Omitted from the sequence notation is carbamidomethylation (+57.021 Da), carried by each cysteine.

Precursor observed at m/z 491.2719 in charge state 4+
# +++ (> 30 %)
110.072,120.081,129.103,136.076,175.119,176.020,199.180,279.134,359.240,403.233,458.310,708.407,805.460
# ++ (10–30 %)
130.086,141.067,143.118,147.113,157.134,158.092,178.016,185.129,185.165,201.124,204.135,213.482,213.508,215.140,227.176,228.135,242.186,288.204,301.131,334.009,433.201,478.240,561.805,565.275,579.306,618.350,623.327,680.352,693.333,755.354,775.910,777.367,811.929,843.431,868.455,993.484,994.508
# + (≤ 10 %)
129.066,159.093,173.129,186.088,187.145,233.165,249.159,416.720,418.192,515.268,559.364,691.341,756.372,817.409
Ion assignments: 199.180 -> a2; 227.176 -> b2; 403.233 -> y7++; 515.268 -> b10++; 708.407 -> y6; 775.910 -> y14++; 805.460 -> y7; 868.455 -> y16++
Rank 1: IINASTGKDEKPPERPPL
Chance of being right: 0.85
Lower-ranked matches: something else (0.15)
Modified residues: none; Precursor error: +0.2 ppm; From protein: Sulfotransferase 6B1 (sult6b1, F1QYJ6); Observed mass: 1961.058 Da

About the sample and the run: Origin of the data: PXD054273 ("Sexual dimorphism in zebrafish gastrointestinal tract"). Derived from Danio rerio. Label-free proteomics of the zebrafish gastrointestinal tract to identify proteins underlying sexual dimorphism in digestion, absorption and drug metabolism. Recorded for this sample: material: gastrointestinal tract. Enzymatic digestion was performed using trypsin. Instrument: Q Exactive HF; fragmentation: HCD.